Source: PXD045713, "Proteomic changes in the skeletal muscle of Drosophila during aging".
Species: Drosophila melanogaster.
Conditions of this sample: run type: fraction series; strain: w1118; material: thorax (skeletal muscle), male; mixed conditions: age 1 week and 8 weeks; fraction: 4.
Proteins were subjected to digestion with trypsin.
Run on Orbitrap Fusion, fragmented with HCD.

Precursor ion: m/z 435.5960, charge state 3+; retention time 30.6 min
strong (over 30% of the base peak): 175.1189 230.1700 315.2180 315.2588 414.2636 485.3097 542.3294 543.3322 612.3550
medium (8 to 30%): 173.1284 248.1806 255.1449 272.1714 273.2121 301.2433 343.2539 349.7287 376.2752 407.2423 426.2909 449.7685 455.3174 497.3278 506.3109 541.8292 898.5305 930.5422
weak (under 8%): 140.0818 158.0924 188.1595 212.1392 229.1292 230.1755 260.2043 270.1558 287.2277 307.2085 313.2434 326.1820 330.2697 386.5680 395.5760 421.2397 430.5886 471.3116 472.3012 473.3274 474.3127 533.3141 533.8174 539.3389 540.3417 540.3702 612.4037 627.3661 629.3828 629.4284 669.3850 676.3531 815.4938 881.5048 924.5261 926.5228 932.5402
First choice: [TMT6plex]-IM[Oxidation]ADK[TMT6plex]PR, probability 0.99
Modifications: a TMT 6/10/11-plex tag on the N-terminus, oxidation on M2 and a TMT 6/10/11-plex tag on K5; Chemical formula: C51[13C]8H103N13[15N]2O15S; Mass error: -2.0 ppm; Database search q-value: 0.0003; Measured neutral mass: 1303.766 Da; Order taken from the database: A3-D4
Labelled peaks: 158.0924 (y1-17), 175.1189 (y1), 230.1700 (cleaved tag), 255.1449 (y2-17), 272.1714 (y2), 315.2180 (y3^2), 315.2588 (a1), 343.2539 (b1), 414.2636 (precursor-64^3), 426.2909 (b2-64), 497.3278 (b3-64), 612.3550 (b4-64), 612.4037 (y3-17), 629.4284 (y3), 676.3531 (b4), 815.4938 (y5), 898.5305 (y6-64)